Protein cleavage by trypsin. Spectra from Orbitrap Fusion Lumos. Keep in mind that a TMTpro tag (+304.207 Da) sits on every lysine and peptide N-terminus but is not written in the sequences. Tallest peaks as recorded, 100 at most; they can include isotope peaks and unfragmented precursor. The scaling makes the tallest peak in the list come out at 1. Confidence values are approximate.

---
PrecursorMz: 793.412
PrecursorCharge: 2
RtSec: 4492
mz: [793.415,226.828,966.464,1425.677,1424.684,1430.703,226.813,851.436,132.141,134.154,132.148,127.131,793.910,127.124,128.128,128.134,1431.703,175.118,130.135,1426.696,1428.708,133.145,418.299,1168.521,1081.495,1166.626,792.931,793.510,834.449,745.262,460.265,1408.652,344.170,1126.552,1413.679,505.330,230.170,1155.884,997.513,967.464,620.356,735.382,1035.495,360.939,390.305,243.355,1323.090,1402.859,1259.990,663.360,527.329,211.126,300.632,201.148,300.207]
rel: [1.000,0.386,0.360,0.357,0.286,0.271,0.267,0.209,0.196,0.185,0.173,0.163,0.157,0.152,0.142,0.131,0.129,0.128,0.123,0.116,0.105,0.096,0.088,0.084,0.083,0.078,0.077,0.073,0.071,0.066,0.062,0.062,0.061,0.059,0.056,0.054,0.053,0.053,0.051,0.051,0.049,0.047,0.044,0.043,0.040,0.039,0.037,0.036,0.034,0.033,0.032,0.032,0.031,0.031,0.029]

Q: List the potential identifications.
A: {"LSN[Deamidated]DVYEVWR": "99%"}

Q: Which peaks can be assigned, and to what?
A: 175.118 [y1 +R] | 460.265 [y3 +VW] | 851.436 [y6 +VYE] | 966.464 [y7 +D] | 1081.495 [y8 +N[Deamidated]] | 1168.521 [y9 +S] | 418.299 [b1 +L] | 505.330 [b2 +S] | 620.356 [b3 +N[Deamidated]] | 735.382 [b4 +D] | 834.449 [b5 +V] | 997.513 [b6 +Y] | 1126.552 [b7 +E] | 344.170 [y2-NH3] | 390.305 [a1] | 793.415 [p²⁺] | 127.124 [tag reporter] | 127.131 [tag reporter] | 128.128 [tag reporter] | 128.134 [tag reporter] | 130.135 [tag reporter] | 132.141 [tag reporter] | 132.148 [tag reporter] | 133.145 [tag reporter] | 134.154 [tag reporter] | 793.910 [p²⁺ 13C] | 967.464 [y7 13C]